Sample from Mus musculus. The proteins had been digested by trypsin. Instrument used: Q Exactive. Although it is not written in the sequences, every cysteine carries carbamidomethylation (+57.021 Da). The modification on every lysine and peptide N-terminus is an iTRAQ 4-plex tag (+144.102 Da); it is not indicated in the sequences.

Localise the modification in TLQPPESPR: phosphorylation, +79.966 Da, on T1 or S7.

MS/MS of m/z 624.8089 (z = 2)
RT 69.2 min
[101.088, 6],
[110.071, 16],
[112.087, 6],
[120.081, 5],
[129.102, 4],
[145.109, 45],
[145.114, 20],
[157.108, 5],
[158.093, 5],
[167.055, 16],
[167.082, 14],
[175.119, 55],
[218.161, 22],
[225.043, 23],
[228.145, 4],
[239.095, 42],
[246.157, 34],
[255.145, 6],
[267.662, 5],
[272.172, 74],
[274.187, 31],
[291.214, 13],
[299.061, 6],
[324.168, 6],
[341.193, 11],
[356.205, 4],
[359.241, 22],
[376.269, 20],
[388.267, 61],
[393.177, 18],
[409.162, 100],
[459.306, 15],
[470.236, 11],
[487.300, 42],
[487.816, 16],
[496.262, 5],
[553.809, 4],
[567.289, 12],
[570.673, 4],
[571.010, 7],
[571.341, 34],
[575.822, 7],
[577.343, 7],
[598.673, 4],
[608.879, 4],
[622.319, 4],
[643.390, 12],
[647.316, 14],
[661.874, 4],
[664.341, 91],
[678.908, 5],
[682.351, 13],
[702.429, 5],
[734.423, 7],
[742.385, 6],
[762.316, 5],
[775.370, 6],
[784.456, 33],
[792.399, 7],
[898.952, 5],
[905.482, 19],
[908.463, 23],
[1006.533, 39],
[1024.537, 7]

The evidence from b1 at 246.157, b2 at 359.241 and b3 at 487.300 fits S7 and not T1. Site: S7. Peptide: TLQPPES(+79.97)PR.

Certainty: 0.99
Annotation:
112.087,Imm-R-NH3
145.109,whole tag
157.108,y1-H2O
158.093,y1-NH3
175.119,y1
218.161,a1
246.157,b1
255.145,y2-NH3
272.172,y2
341.193,y3-H3PO4
359.241,b2
459.306,a3
470.236,y4-H3PO4
487.300,b3
567.289,y5-H3PO4
575.822,precursor-H3PO4++
664.341,y6-H3PO4
762.316,y6
792.399,y7-H3PO4
905.482,y8-H3PO4